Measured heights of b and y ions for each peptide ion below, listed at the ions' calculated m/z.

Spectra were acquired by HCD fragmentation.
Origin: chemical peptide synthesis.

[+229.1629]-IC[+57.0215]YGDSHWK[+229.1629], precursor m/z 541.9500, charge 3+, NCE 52
mz[343.254] = 789 [b1]
mz[350.211] = 40 [y3^2]
mz[376.276] = 999 [y1]
mz[503.285] = 559 [b2]
mz[562.355] = 539 [y2]
mz[666.348] = 70 [b3]
mz[699.414] = 10 [y3]
mz[723.370] = 70 [b4]
mz[838.397] = 300 [b5]
mz[925.429] = 20 [b6]

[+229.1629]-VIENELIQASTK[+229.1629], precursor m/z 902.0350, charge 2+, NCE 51
mz[329.239] = 999 [b1]
mz[376.276] = 150 [y1]
mz[442.323] = 320 [b2]
mz[477.323] = 70 [y2]
mz[564.355] = 70 [y3]
mz[571.365] = 340 [b3]
mz[635.393] = 50 [y4]
mz[685.408] = 310 [b4]
mz[763.451] = 20 [y5]
mz[814.451] = 280 [b5]
mz[927.535] = 60 [b6]

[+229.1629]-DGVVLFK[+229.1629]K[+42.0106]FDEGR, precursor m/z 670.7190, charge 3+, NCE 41
mz[175.119] = 280 [y1]
mz[232.140] = 599 [y2]
mz[345.197] = 320 [b1]
mz[361.183] = 999 [y3]
mz[402.219] = 200 [b2]
mz[476.210] = 70 [y4]
mz[501.287] = 609 [b3]
mz[600.355] = 529 [b4]
mz[609.387] = 190 [b7^2]
mz[623.278] = 90 [y5]
mz[649.359] = 50 [y8^2]
mz[694.439] = 150 [b8^2]
mz[713.440] = 290 [b5]
mz[755.435] = 60 [y10^2]
mz[793.384] = 110 [y6]
mz[825.487] = 200 [b10^2]
mz[833.480] = 40 [y12^2]
mz[860.508] = 100 [b6]
mz[1150.642] = 80 [y7]
mz[1509.863] = 40 [y10]

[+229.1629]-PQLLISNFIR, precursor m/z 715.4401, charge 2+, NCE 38
mz[175.119] = 999 [y1]
mz[288.203] = 90 [y2]
mz[327.223] = 20 [b1]
mz[435.271] = 80 [y3]
mz[455.282] = 519 [b2]
mz[549.314] = 80 [y4]
mz[568.366] = 589 [b3]
mz[636.346] = 240 [y5]
mz[681.450] = 809 [b4]
mz[749.430] = 240 [y6]
mz[794.534] = 440 [b5]
mz[862.515] = 360 [y7]
mz[881.566] = 190 [b6]
mz[975.599] = 230 [y8]
mz[995.609] = 380 [b7]
mz[1103.657] = 130 [y9]
mz[1142.677] = 290 [b8]
mz[1255.761] = 190 [b9]

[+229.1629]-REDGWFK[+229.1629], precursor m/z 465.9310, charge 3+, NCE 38
mz[193.639] = 50 [b1^2]
mz[258.161] = 50 [b2^2]
mz[262.176] = 20 [y2^2]
mz[315.674] = 999 [b3^2]
mz[344.185] = 100 [b4^2]
mz[376.276] = 430 [y1]
mz[386.271] = 30 [b1]
mz[437.224] = 50 [b5^2]
mz[510.759] = 40 [b6^2]
mz[515.314] = 10 [b2]
mz[523.344] = 420 [y2]
mz[630.341] = 40 [b3]
mz[687.362] = 30 [b4]
mz[709.423] = 30 [y3]
mz[766.445] = 170 [y4]
mz[873.442] = 20 [b5]
mz[881.472] = 10 [y5]
mz[1020.510] = 10 [b6]

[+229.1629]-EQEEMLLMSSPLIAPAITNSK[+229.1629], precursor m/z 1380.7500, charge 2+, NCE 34
mz[359.213] = 90 [b1]
mz[376.276] = 110 [y1]
mz[463.308] = 130 [y2]
mz[487.271] = 80 [b2]
mz[577.351] = 140 [y3]
mz[616.314] = 130 [b3]
mz[678.398] = 290 [y4]
mz[745.357] = 270 [b4]
mz[791.482] = 110 [y5]
mz[862.520] = 30 [y6]
mz[876.397] = 400 [b5]
mz[959.572] = 999 [y7]
mz[989.481] = 599 [b6]
mz[1030.609] = 609 [y8]
mz[1102.565] = 639 [b7]
mz[1143.693] = 130 [y9]
mz[1233.606] = 370 [b8]
mz[1256.778] = 30 [y10]
mz[1320.638] = 220 [b9]
mz[1353.830] = 450 [y11]
mz[1407.670] = 170 [b10]
mz[1440.862] = 160 [y12]
mz[1527.894] = 180 [y13]
mz[1617.807] = 60 [b12]
mz[1658.935] = 110 [y14]
mz[1730.891] = 60 [b13]
mz[1772.019] = 40 [y15]
mz[1801.928] = 70 [b14]
mz[1885.103] = 10 [y16]

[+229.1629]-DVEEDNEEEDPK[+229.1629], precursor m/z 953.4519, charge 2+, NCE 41
mz[345.197] = 460 [b1]
mz[376.276] = 170 [y1]
mz[444.266] = 140 [b2]
mz[473.328] = 999 [y2]
mz[573.308] = 160 [b3]
mz[588.355] = 10 [y3]
mz[702.351] = 60 [b4]
mz[817.378] = 150 [b5]
mz[931.421] = 40 [b6]
mz[1060.463] = 40 [b7]
mz[1189.506] = 20 [b8]
mz[1318.548] = 10 [b9]
mz[1433.575] = 30 [b10]

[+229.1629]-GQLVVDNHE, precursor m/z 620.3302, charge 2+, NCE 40
mz[285.119] = 559 [y2]
mz[287.192] = 110 [b1]
mz[399.162] = 200 [y3]
mz[415.250] = 460 [b2]
mz[514.189] = 80 [y4]
mz[528.334] = 919 [b3]
mz[546.804] = 60 [b8^2]
mz[613.258] = 50 [y5]
mz[627.403] = 999 [b4]
mz[726.471] = 340 [b5]
mz[841.498] = 959 [b6]
mz[955.541] = 559 [b7]

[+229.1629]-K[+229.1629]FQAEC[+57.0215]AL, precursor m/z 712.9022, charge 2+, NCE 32
mz[132.102] = 30 [y1]
mz[203.139] = 40 [y2]
mz[363.170] = 70 [y3]
mz[467.300] = 210 [b4^2]
mz[531.821] = 619 [b5^2]
mz[587.428] = 120 [b1]
mz[611.836] = 999 [b6^2]
mz[647.355] = 509 [b7^2]
mz[734.497] = 40 [b2]
mz[862.555] = 70 [b3]
mz[933.592] = 50 [b4]
mz[1062.635] = 90 [b5]